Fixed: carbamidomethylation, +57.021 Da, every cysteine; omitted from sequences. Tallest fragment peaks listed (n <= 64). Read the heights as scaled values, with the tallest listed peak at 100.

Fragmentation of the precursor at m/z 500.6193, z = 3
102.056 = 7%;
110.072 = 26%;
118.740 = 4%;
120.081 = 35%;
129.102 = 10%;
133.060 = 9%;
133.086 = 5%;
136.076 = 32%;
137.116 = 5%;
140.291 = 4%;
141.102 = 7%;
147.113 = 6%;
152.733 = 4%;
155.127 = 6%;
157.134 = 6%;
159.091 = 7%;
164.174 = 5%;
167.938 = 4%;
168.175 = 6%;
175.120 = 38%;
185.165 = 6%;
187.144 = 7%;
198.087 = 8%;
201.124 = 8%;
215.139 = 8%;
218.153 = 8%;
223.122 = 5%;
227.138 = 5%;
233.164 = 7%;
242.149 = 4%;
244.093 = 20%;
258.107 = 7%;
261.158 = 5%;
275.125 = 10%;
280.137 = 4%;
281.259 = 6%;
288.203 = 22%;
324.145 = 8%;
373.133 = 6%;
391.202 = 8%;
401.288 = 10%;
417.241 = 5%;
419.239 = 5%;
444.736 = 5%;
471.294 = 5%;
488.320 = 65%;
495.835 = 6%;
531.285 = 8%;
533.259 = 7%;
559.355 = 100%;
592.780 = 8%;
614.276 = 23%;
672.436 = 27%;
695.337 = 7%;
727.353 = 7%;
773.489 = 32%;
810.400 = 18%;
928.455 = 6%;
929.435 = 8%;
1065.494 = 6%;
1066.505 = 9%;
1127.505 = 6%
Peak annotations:
ion	m/z
E immonium	102.056
y1	175.120
internal-LT-CO	187.144
internal-SI	201.124
internal-LT	215.139
internal-QL	242.149
b2	244.093
internal-QE	258.107
y2	288.203
b3	373.133
y3	401.288
y4-NH3	471.294
y4	488.320
y5	559.355
b5	614.276
y6	672.436
b6	727.353
y7	773.489
b7-H2O	810.400
Shortlist:
1) N(+0.98)QEQLLTLASILR (0.70)
2) NQ(+0.98)EQLLTLASILR (0.25)
Protein: Heme-binding protein 2 (HEBP2, Q9Y5Z4) | Protein positions: 151-163 | Taxon: Homo sapiens | Observed mass: 1498.836 Da

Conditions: Origin (species): Homo sapiens. Sample details: material: prostate tissue, formalin-fixed paraffin-embedded; method: Super-SILAC spike-in standard, SAX fractionation, Q Exactive; extract: whole cell protein extract, FASP digest. Digested with trypsin. Ions fragmented via HCD.